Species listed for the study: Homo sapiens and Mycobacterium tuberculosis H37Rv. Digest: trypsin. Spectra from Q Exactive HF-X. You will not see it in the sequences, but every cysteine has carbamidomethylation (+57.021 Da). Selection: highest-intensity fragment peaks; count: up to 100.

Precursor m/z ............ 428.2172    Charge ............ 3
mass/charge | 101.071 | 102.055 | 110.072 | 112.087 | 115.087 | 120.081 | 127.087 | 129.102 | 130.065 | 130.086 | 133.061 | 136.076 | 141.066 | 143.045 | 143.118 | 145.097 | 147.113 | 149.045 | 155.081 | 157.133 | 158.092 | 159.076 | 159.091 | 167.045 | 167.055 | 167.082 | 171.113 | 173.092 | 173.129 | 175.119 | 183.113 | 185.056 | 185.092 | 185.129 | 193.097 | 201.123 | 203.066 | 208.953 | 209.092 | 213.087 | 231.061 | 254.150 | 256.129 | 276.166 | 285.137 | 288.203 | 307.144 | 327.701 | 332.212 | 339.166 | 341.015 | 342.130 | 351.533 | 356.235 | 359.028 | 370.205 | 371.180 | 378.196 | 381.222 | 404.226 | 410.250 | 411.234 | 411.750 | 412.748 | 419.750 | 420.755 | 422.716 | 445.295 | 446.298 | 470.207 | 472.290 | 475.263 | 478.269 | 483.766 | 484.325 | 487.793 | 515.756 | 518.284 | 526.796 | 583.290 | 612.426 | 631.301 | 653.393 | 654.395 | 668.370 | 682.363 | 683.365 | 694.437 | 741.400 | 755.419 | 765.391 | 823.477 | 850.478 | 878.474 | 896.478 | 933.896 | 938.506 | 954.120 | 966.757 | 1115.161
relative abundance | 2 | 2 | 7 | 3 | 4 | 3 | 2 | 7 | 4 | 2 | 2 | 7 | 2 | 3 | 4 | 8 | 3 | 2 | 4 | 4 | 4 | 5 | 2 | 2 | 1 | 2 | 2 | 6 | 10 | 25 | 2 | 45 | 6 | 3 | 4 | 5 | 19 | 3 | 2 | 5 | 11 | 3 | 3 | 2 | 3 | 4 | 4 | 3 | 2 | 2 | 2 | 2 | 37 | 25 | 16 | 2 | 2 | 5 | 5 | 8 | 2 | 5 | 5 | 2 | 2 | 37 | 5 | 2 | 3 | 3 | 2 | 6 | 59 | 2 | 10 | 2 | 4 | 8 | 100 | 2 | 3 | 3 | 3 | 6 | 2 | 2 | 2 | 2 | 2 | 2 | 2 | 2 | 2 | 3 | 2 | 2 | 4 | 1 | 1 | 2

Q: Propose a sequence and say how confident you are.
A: DDPDEARPVLR, 99%

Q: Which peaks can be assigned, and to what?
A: 175.119 y1 +R; 288.203 y2 +L; 484.325 y4 +PV; 356.235 y6++ +AR; 420.755 y7++ +E; 478.269 y8++ +D; 526.796 y9++ +P; 351.533 y9+++; 231.061 b2 +DD; 158.092 y1-NH3; 694.437 y6-NH3; 823.477 y7-NH3; 411.750 y7-H2O++; 938.506 y8-NH3; 518.284 y9-NH3++; 203.066 a2; 185.092 internal DP-CO; 213.087 internal DP; 342.130 internal PDE; 102.055 immonium E; 112.087 immonium R-NH3